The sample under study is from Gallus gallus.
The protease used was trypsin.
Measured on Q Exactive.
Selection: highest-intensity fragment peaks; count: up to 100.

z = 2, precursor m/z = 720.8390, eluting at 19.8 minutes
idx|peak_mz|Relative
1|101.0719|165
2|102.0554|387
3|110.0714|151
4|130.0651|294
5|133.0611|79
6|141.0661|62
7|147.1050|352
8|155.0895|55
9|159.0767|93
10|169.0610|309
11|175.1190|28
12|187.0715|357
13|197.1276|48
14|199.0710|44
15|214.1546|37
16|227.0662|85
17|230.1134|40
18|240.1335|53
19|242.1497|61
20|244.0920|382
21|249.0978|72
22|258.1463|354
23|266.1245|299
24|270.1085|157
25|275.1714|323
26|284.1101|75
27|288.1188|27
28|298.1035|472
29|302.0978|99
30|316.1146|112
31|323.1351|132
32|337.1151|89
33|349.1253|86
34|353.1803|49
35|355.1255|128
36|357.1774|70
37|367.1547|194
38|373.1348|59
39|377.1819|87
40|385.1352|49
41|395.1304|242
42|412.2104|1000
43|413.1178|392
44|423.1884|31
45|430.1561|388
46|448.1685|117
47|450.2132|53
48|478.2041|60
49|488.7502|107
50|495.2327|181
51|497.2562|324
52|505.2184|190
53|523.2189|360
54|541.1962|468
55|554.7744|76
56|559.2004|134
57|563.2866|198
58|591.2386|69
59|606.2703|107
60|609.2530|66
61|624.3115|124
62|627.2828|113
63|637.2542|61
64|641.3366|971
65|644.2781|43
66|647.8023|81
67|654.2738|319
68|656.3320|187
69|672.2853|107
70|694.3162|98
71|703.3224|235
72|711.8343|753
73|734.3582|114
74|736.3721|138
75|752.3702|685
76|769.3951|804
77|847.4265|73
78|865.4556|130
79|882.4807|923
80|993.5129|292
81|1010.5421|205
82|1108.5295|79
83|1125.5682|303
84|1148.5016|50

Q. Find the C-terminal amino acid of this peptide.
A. Lysine, symbol K.

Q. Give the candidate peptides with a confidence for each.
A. EGEDQLQTQHQK
Reliability: confident, 99%

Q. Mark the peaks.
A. 101.07 = immonium Q; 102.06 = a1; 110.07 = immonium H; 159.08 = a2; 169.06 = b2-H2O; 187.07 = b2; 214.15 = internal QL-CO; 230.11 = internal QT; 242.15 = internal QL; 244.09 = internal DQ; 258.15 = y2-NH3; 266.12 = internal QH; 275.17 = y2; 288.12 = a3; 298.10 = b3-H2O; 302.10 = internal GED; 316.11 = b3; 355.13 = internal EDQ-H2O; 357.18 = internal DQL; 373.13 = internal EDQ; 430.16 = internal GEDQ; 495.23 = internal QTQH; 497.26 = y8-NH3 2+; 554.77 = y9-NH3 2+; 559.20 = b5; 563.29 = y9 2+; 624.31 = y5-NH3; 641.34 = y5; 647.80 = y11-NH3 2+; 654.27 = b6-H2O; 672.29 = b6; 711.83 = prec-H2O 2+; 752.37 = y6-NH3; 769.40 = y6; 865.46 = y7-NH3; 882.48 = y7; 993.51 = y8-NH3; 1010.54 = y8; 1125.57 = y9; 1148.50 = b10-H2O

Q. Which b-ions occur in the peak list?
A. b2, b3, b5 and b6.